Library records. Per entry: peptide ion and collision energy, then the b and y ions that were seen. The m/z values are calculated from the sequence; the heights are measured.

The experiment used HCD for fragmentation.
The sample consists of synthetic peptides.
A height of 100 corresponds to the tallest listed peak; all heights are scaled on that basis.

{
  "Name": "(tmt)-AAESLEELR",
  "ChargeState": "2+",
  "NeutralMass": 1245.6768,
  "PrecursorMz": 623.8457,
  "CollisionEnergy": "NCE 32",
  "ions": [[175.1190, 50, "y1"], [288.2030, 100, "y2"], [301.2073, 21, "b1"], [372.2444, 14, "b2"], [417.2456, 21, "y3"], [501.2870, 29, "b3"], [588.3190, 29, "b4"], [701.4031, 29, "b5"], [746.4043, 21, "y6"], [830.4457, 50, "b6"], [875.4469, 7, "y7"], [946.4840, 21, "y8"], [959.4883, 79, "b7"], [1072.5724, 14, "b8"]]
}

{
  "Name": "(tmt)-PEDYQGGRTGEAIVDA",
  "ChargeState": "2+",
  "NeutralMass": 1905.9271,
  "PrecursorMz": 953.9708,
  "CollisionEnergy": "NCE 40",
  "ions": [[205.0819, 9, "y2"], [304.1503, 2, "y3"], [456.2656, 27, "b2"], [566.7828, 6, "b8(2+)"], [571.2925, 100, "b3"], [645.8174, 3, "b10(2+)"], [710.3387, 26, "b11(2+)"], [734.3558, 20, "b4"], [745.8573, 15, "b12(2+)"], [802.3993, 5, "b13(2+)"], [851.9335, 5, "b14(2+)"], [862.4144, 25, "b5"], [909.4470, 8, "b15(2+)"], [919.4359, 12, "b6"], [976.4573, 15, "b7"], [988.5058, 3, "y10"], [1045.5272, 6, "y11"], [1336.6492, 24, "y13"], [1419.6702, 5, "b11"], [1451.6761, 3, "y14"]]
}

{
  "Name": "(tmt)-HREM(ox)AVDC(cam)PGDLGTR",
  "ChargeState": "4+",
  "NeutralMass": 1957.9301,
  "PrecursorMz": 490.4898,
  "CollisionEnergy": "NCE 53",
  "ions": [[175.1190, 70, "y1"], [218.1291, 3, "b3(3+)"], [262.1688, 14, "b2(2+)"], [267.1409, 3, "b4(3+)"], [276.1666, 10, "y2"], [326.6901, 26, "b3(2+)"], [333.1881, 65, "y3"], [367.2291, 16, "b1"], [400.2078, 15, "b4(2+)"], [435.7263, 10, "b5(2+)"], [446.2722, 100, "y4"], [485.2605, 4, "b6(2+)"], [523.3303, 4, "b2"], [542.7740, 17, "b7(2+)"], [561.2991, 21, "y5"], [618.3206, 24, "y6"], [652.3728, 2, "b3"], [715.3734, 7, "y7"]]
}

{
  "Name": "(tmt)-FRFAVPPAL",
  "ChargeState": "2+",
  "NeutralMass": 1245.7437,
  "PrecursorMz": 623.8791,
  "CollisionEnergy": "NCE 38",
  "ions": [[132.1019, 3, "y1"], [203.1390, 4, "y2"], [300.1918, 40, "y3"], [376.2263, 14, "b4(2+)"], [377.2386, 3, "b1"], [397.2445, 100, "y4"], [425.7605, 25, "b5(2+)"], [474.2869, 77, "b6(2+)"], [522.8132, 24, "b7(2+)"], [533.3397, 3, "b2"], [558.3318, 13, "b8(2+)"], [680.4081, 3, "b3"], [751.4453, 17, "b4"], [850.5137, 39, "b5"], [870.5196, 1, "y8"], [1115.6564, 2, "b8"]]
}